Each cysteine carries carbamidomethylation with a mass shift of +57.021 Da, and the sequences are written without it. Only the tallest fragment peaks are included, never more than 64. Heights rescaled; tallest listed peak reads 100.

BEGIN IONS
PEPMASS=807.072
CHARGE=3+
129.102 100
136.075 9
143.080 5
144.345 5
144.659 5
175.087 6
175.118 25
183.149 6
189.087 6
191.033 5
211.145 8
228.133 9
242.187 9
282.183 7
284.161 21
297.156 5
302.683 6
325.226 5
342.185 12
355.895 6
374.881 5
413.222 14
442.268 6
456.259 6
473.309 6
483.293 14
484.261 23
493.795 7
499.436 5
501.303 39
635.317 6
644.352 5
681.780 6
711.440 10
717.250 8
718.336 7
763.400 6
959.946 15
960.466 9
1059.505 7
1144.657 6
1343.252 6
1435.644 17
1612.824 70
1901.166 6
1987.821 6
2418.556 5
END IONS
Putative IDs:
  STIKAPLMAAPDW[Oxidation]EEKEM[Oxidation]ALR (55%)
  STIKAPLM[Oxidation]AAPDWEEKEM[Oxidation]ALR (30%)
Protein match: Uncharacterized protein (LOC100827723, I1IQE0); Protein's organism: Brachypodium distachyon; Measured neutral mass: 2418.194 Da
Explained peaks, assuming the first: y(1)+ 175.12 | y(5)+ 635.32 | y(6)+ 763.40 | y(11)+ 1435.64 | y(11)++ 718.34 | y(16)++ 959.95 | y(18)++ 1059.51 | b(2)+ 189.09 | b(5)+ 501.30 | b(7)+ 711.44 | b(3)-H2O+ 284.16 | b(5)-H2O+ 483.29 | b(10)-NH3++ 484.26 | a(5)+ 473.31 | internal APL 282.18 | internal PLM 342.19 | internal APLM 413.22

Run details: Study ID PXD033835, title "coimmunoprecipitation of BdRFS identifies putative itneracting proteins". The biological material was derived from Brachypodium distachyon. The protein sample was treated with trypsin for digestion. Source instrument: Q Exactive HF. These are deconvoluted peaks, so an ion of higher charge, the precursor included, can appear at its 1+ m/z.